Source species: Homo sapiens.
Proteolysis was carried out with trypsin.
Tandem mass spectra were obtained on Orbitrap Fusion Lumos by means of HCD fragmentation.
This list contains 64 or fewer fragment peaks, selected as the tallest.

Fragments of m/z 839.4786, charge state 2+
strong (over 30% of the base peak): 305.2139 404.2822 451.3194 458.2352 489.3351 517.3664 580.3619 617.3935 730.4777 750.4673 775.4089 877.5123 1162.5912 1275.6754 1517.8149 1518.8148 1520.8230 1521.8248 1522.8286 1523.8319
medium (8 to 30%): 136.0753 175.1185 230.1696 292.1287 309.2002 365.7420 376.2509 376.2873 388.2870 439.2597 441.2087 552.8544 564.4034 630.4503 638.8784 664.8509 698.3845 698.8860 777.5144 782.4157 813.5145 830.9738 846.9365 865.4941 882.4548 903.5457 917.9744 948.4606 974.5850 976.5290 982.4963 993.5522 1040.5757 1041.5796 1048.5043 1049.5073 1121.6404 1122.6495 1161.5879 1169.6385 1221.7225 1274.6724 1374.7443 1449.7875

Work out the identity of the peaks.
- y1, 175.1185
- intact tag, 305.2139
- a1, 376.2873
- b1, 404.2822
- y4-NH3, 441.2087
- y4, 458.2352
- b2, 517.3664
- b3, 630.4503
- y7, 775.4089
- b6, 903.5457
- b7, 974.5850
- y10, 1048.5043
- y11, 1161.5879
- y12, 1274.6724

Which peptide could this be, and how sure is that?
- (tmtpro)-VIITGDAFVPGER - near certain
Likely also present: (tmtpro)-AIQIM(ox)YQNLQQDGLEK(tmtpro) (3+), giving y1 451.3194, b2 489.3351, y2 580.3619, b3 617.3935, b4 730.4777, y4 750.4673, y5 865.4941, b5 877.5123, y6 993.5522, b6 1040.5757